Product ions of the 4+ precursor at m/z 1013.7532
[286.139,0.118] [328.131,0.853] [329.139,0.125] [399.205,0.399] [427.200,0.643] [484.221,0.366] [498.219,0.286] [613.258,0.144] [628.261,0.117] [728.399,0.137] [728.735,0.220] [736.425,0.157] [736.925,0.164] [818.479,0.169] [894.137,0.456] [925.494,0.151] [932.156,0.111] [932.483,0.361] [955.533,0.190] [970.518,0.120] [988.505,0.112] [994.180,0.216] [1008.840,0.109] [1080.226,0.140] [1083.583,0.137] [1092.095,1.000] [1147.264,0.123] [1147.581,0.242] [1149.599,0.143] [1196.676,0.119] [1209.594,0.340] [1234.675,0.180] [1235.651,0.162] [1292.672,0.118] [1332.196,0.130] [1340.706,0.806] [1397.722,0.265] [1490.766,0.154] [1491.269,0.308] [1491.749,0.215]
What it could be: {"C[Pyro-carbamidomethyl]IAVGESDGSIWNPDGIDPKELEDFKLQHGSILGFPK": 0.40}
Precursor neutral mass: 4050.984 Da
Peaks accounted for: 818.479 is y8, 955.533 is y9, 1083.583 is y10, 1196.676 is y11, 736.425 is y13(2+), 1092.095 is y19(2+), 728.399 is y19(3+), 1149.599 is y20(2+), 1234.675 is y22(2+), 1340.706 is y24(2+), 894.137 is y24(3+), 1397.722 is y25(2+), 932.156 is y25(3+), 1490.766 is y26(2+), 994.180 is y26(3+), 328.131 is b3, 427.200 is b4, 484.221 is b5, 613.258 is b6, 970.518 is y17-H2O(2+), 1332.196 is y24-NH3(2+), 399.205 is a4, 286.139 is int VGE, 498.219 is int PDGID, 728.735 is y19(3+) isotope, 736.925 is y13(2+) isotope, 932.483 is y25(3+) isotope, 1491.269 is y26(2+) isotope

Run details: Species in the dataset: Homo sapiens and Mus musculus. Digested with trypsin. The instrument used was Q Exactive.